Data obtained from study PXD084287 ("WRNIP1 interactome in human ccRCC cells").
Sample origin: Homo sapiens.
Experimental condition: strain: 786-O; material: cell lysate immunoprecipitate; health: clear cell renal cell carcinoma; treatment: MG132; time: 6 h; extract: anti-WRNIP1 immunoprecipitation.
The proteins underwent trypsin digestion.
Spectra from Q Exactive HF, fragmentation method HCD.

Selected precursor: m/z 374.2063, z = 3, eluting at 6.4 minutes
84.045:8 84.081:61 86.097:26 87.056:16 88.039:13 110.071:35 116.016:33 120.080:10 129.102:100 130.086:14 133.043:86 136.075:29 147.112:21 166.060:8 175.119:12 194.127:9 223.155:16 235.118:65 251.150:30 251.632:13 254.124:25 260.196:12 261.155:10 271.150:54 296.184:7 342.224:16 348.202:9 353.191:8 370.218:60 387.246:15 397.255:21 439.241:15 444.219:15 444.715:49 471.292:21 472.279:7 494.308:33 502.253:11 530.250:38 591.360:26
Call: NRVC[Carbamidomethyl]PPHLK (prob. 99%)
Molecular formula: C48H81N17O12S
Cleavages seen: 7 of 8
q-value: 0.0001
Neutral mass: 1119.597 Da
What each peak is: 84.081 = immonium K-NH3; 86.097 = immonium L/I; 87.056 = a1; 110.071 = immonium H; 129.102 = y1-H2O; 130.086 = y1-NH3; 133.043 = immonium C(cam); 147.112 = y1; 254.124 = b2-NH3; 260.196 = y2; 271.150 = b2; 296.184 = y5++; 342.224 = a3; 348.202 = internal-PHL; 353.191 = b3-NH3; 370.218 = b3; 397.255 = y3; 494.308 = y4; 502.253 = a4; 530.250 = b4; 591.360 = y5